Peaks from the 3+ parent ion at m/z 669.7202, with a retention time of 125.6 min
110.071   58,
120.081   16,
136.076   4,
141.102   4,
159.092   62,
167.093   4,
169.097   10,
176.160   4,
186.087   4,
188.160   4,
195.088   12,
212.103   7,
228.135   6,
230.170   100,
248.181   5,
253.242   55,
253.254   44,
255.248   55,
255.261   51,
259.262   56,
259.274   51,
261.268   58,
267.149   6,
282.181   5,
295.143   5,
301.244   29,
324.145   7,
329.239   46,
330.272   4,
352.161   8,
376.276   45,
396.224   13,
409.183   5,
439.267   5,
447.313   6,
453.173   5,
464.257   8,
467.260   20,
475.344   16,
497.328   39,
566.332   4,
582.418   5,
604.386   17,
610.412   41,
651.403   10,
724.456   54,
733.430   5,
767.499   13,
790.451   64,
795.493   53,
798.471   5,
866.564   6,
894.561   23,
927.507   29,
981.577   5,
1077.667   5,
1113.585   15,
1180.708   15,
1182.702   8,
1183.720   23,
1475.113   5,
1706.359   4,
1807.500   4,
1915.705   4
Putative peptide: (tmt)-VPALNAVWHGEEVK(tmt), 0.99
Explained intensity: 61%; Bond coverage: 12 of 13; Measured neutral mass: 2006.139 Da; Order taken from the database: P2-A3
Assigned peaks: tag ion = 230.170, y5 = 790.451, immonium W = 159.092, immonium H = 110.071, b5 = 724.456, b6 = 795.493, b1 = 329.239, y1 = 376.276, b4 = 610.412, b3 = 497.328, a1 = 301.244, y6 = 927.507, b7 = 894.561, internal PALNA = 467.260, y3 = 604.386, y2 = 475.344, y7 = 1113.585, a6 = 767.499, internal PALN = 396.224, internal HG = 195.088, internal PA = 169.097, y6++ = 464.257, internal WH = 324.145, internal LN = 228.135, a7 = 866.564, internal PAL = 282.181, internal HGEE = 453.173, y4 = 733.430, a4 = 582.418, internal NA = 186.087, internal PALNAV = 566.332, internal PA-CO = 141.102, internal HG-CO = 167.093

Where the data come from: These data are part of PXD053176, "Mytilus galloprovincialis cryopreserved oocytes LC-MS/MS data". The biological material was derived from Mytilus galloprovincialis. Proteolysis was carried out with trypsin. Data acquired on LTQ Orbitrap Elite.